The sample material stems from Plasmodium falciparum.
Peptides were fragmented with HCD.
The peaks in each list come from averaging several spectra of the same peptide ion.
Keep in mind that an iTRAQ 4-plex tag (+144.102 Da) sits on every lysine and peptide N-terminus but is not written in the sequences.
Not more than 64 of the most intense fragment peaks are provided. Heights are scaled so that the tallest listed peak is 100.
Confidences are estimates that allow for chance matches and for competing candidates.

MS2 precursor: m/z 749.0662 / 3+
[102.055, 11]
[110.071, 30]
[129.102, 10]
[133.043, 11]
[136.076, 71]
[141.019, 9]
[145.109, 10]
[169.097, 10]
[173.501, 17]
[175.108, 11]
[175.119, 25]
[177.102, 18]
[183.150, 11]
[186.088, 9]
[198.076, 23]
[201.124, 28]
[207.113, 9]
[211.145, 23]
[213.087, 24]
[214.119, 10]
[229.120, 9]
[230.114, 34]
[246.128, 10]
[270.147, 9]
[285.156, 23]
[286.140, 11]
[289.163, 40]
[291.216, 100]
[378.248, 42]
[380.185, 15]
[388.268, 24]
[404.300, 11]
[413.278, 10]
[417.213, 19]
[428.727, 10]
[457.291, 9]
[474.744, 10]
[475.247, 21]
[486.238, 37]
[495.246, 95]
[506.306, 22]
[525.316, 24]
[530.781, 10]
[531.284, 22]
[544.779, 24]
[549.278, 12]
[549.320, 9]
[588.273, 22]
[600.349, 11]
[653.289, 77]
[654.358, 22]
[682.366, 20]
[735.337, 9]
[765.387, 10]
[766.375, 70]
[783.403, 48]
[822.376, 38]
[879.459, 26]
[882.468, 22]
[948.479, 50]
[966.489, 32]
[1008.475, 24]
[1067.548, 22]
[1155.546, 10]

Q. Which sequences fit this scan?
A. TEYDILSLVNAVEEFSK
Estimated probability: 99%

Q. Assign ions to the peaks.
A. E immonium (102.055), Y immonium (136.076), whole tag (145.109), VNA internal (285.156), y1+ (291.216), y2+ (378.248), LSLV internal (413.278), y3+ (525.316), b4+ (653.289), y4+ (654.358), y5-H2O+ (765.387), b5+ (766.375), y5+ (783.403), b6+ (879.459), y6+ (882.468), b7-H2O+ (948.479), b7+ (966.489), y8+ (1067.548)

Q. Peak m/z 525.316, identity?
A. m/z 525.316 is labelled y3+, which refers to the last 3 residues (FSK), charge 1+.

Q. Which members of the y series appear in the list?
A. y1, y2, y3, y4, y5, y6 and y8.